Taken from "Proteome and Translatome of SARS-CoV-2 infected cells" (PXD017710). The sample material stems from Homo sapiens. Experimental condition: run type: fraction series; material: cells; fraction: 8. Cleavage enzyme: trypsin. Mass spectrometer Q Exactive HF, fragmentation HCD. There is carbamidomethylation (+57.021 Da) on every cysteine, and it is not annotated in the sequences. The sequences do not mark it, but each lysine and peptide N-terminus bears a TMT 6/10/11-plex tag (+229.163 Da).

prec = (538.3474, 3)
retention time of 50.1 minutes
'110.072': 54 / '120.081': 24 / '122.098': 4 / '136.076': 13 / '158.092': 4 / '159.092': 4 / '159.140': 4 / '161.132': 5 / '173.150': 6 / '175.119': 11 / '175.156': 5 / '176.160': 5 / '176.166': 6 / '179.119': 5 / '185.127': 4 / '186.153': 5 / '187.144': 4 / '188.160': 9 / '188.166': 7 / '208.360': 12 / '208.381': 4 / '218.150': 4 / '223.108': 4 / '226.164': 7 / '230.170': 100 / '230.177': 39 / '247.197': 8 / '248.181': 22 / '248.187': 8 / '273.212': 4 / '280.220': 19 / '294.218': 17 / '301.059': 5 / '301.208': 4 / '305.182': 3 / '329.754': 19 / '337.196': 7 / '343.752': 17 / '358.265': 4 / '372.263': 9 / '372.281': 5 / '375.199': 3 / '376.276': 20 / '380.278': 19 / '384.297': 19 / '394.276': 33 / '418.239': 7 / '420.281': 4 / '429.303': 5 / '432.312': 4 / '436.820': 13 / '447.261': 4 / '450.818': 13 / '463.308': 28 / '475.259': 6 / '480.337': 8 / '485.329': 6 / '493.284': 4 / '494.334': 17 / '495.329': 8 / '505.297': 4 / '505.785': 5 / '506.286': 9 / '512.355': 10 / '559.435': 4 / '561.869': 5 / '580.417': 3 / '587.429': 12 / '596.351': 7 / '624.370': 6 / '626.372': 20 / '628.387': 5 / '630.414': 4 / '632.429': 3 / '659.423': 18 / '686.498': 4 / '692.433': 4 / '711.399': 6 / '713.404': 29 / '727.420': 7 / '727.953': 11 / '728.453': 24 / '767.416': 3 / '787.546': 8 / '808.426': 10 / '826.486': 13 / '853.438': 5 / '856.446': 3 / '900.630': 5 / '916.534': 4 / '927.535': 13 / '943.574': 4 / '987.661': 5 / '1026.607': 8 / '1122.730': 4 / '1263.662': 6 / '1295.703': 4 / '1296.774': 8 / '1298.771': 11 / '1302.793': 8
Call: KVTLSYSK
Confidence: 99%
Could also be: none
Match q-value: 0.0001
Peaks accounted for: 136.076 -> imm. Y | 230.170 -> tag ion | 294.218 -> b1++ | 343.752 -> b2++ | 358.265 -> y1-H2O | 376.276 -> y1 | 394.276 -> b3++ | 450.818 -> b4++ | 463.308 -> y2 | 485.329 -> b5-H2O++ | 494.334 -> b5++ | 505.297 -> y7-NH3++ | 559.435 -> a1 | 587.429 -> b1 | 626.372 -> y3 | 686.498 -> b2 | 713.404 -> y4 | 787.546 -> b3 | 826.486 -> y5 | 900.630 -> b4 | 927.535 -> y6 | 987.661 -> b5 | 1026.607 -> y7